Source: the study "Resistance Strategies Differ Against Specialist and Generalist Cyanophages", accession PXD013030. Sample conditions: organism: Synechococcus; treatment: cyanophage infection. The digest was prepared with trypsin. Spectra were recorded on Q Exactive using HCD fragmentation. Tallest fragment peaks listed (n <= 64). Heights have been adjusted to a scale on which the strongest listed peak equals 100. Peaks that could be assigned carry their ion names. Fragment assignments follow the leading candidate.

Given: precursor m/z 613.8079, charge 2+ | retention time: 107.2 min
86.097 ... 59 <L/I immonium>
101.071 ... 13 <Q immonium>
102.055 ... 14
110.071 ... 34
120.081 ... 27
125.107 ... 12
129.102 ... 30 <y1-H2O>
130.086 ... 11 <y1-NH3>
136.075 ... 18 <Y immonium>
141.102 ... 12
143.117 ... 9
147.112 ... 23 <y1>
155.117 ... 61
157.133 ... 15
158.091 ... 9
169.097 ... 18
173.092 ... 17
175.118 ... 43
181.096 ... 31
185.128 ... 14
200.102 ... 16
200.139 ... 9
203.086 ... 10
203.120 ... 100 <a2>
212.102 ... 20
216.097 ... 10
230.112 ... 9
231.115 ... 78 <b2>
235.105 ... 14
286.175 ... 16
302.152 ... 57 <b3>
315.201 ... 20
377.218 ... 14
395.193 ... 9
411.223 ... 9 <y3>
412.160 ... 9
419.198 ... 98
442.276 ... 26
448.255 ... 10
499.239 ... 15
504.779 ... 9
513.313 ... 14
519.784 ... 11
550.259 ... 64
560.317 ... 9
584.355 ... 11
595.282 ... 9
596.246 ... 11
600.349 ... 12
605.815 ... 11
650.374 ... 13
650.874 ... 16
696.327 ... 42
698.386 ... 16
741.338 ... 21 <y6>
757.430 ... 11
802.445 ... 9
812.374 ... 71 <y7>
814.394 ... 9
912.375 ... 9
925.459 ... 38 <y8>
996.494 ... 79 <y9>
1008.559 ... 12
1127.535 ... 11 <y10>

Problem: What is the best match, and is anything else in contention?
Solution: VMALAQSDTYK (almost certain, 99%)

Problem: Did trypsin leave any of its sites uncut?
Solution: Count: 0.

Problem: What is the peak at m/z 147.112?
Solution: Peak at m/z 147.112, assigned y1: the last residue (K), charge 1+.

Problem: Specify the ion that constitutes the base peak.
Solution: At m/z 203.120 the ion is a2, which denotes the first 2 residues (VM), charge 1+, minus CO.

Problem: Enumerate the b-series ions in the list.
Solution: b2 and b3.